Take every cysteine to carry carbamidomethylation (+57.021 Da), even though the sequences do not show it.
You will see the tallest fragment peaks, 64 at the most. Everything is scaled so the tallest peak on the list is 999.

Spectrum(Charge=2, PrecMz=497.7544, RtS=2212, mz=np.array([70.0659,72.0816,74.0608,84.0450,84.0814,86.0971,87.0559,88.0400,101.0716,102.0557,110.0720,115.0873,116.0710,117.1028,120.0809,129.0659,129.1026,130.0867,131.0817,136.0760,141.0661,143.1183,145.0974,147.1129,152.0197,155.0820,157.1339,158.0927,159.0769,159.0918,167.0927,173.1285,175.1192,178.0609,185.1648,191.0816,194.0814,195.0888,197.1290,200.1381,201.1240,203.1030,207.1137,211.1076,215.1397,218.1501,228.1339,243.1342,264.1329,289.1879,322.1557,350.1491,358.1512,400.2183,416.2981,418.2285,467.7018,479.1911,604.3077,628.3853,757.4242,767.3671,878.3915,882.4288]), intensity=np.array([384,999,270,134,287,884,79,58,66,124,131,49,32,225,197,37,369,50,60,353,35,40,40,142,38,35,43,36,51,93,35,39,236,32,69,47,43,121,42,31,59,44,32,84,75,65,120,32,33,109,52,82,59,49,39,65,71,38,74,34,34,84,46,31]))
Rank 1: VQYWEAAK (99%)
PTMs: none
Formula: C47H67N11O13
Monoisotopic mass: 993.4920 Da
Precursor mass error: +2.3 ppm
Cleavages seen: 6 of 7
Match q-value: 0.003
Fragment annotation:
m/z 147.11: y1
m/z 218.15: y2
m/z 289.19: y3
m/z 418.23: y4
m/z 604.31: y5
m/z 767.37: y6
m/z 228.13: b2
m/z 129.10: y1-18
m/z 130.09: y1-17
m/z 201.12: y2-17
m/z 400.22: y4-18
m/z 878.39: y7-17
m/z 211.11: b2-17
m/z 200.14: a2
m/z 479.19: int(YWE)
m/z 72.08: immonium V
m/z 84.05: immonium E-18
m/z 84.08: immonium K-17
m/z 101.07: immonium Q
m/z 102.06: immonium E
m/z 136.08: immonium Y
m/z 159.09: immonium W

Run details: Digested with trypsin. MS/MS on Q Exactive, fragmentation by HCD.